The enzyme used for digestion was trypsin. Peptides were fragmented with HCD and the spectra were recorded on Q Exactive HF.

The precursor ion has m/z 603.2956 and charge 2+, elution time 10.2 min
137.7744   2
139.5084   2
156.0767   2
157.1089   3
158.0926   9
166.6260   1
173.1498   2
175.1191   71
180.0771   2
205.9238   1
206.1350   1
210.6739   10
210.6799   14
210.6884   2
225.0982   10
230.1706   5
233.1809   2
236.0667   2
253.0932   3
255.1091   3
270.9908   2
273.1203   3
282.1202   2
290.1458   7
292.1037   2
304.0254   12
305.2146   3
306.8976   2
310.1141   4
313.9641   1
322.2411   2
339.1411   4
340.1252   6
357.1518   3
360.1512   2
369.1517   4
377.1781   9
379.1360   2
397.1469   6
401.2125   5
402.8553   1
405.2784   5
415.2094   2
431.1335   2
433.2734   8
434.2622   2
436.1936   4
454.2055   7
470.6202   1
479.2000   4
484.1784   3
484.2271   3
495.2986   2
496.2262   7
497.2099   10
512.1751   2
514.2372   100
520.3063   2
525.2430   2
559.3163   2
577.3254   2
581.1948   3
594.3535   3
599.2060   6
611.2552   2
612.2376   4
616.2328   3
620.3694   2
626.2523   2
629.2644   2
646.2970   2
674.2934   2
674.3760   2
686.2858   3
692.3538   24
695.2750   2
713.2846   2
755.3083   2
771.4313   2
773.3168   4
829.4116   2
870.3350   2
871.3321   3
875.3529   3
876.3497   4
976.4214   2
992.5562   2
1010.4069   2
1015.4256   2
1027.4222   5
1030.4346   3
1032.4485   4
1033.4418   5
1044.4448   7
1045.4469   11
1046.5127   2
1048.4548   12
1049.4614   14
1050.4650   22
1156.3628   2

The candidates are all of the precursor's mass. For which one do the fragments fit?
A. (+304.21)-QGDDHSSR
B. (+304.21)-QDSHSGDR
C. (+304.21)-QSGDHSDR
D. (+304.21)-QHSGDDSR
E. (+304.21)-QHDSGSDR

C

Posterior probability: 99%
Assignments: 514.2372 y(4); 175.1191 y(1); 692.3538 b(4); 225.0982 internal HS; 497.2099 y(4)-NH3; 377.1781 y(3); 158.0926 y(1)-NH3; 433.2734 b(1); 496.2262 y(4)-H2O; 290.1458 y(2); 340.1252 internal DHS; 397.1469 internal SGDH; 405.2784 a(1); 612.2376 y(5)-NH3; 773.3168 y(7); 310.1141 internal GDH; 273.1203 y(2)-NH3; 157.1089 y(1)-H2O; 686.2858 y(6); 305.2146 whole tag; 253.0932 internal DH; 360.1512 y(3)-NH3; 415.2094 b(5)^2; 520.3063 b(2); 829.4116 b(5); 629.2644 y(5); 559.3163 b(3)-H2O; 577.3254 b(3); 755.3083 y(7)-H2O; 611.2552 y(5)-H2O